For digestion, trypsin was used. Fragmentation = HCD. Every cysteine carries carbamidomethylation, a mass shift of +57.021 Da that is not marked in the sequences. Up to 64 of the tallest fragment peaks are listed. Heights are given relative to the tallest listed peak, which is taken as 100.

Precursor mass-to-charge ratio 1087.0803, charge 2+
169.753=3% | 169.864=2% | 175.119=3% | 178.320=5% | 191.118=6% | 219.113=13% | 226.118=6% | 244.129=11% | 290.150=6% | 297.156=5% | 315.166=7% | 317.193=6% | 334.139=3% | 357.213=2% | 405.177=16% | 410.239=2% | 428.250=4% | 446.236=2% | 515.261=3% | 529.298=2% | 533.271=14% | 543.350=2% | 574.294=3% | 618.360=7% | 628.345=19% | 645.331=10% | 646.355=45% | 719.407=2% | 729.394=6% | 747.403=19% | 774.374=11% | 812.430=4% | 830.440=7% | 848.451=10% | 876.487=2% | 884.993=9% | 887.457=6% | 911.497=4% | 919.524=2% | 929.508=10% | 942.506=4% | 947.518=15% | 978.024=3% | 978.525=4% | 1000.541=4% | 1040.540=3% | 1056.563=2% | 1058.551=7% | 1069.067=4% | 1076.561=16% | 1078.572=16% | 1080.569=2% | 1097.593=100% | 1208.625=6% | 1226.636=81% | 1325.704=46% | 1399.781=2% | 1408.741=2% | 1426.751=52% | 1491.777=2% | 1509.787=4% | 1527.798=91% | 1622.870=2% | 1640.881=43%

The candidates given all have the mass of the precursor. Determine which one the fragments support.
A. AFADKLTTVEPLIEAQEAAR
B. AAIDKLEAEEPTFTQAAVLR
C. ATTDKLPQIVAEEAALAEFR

Option A. How many b and y ions does each candidate match? 27 for A, 1 for B and 1 for C.

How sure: 0.99
Fragment matches:
175.119,y1
317.193,y3
446.236,y4
574.294,y5
645.331,y6
774.374,y7
887.457,y8
1000.541,y9
1097.593,y10
1226.636,y11
1325.704,y12
1426.751,y13
1527.798,y14
1640.881,y15
884.993,y16^2
942.506,y17^2
978.024,y18^2
219.113,b2
290.150,b3
405.177,b4
533.271,b5
646.355,b6
747.403,b7
848.451,b8
947.518,b9
1076.561,b10
1399.781,b13
1080.569,y10-NH3
1208.625,y11-H2O
1408.741,y13-H2O
1509.787,y14-H2O
1622.870,y15-H2O
812.430,y15-NH3^2
876.487,y16-NH3^2
515.261,b5-H2O
628.345,b6-H2O
729.394,b7-H2O
830.440,b8-H2O
929.508,b9-H2O
1058.551,b10-H2O
191.118,a2
618.360,a6
719.407,a7
919.524,a9
1078.572,precursor-NH3^2
244.129,internal-DK
315.166,internal-ADK
334.139,internal-FAD
357.213,internal-DKL
428.250,internal-ADKL
978.525,y18^2+i